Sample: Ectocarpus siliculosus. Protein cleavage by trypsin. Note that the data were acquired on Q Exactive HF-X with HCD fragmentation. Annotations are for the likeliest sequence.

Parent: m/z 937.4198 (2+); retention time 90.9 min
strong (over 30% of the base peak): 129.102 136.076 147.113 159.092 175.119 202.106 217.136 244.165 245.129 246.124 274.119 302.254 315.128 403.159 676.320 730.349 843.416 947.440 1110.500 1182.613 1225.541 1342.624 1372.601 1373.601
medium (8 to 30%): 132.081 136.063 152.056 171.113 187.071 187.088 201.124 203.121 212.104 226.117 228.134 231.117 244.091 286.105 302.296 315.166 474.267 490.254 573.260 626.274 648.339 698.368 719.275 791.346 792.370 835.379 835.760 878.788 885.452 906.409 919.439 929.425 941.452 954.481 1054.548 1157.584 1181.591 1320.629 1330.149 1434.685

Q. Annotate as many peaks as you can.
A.
129.10 y1-H2O
136.08 immonium Y
147.11 y1
159.09 immonium W
246.12 a2
274.12 b2
403.16 b3
490.25 y4
676.32 y5
791.35 y6
929.43 y8-H2O
947.44 y8
1110.50 y9
1225.54 y10
1372.60 y11
1373.60 y11 isotope

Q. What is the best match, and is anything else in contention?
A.
- SWEVFDYGVDWDEVK (firm)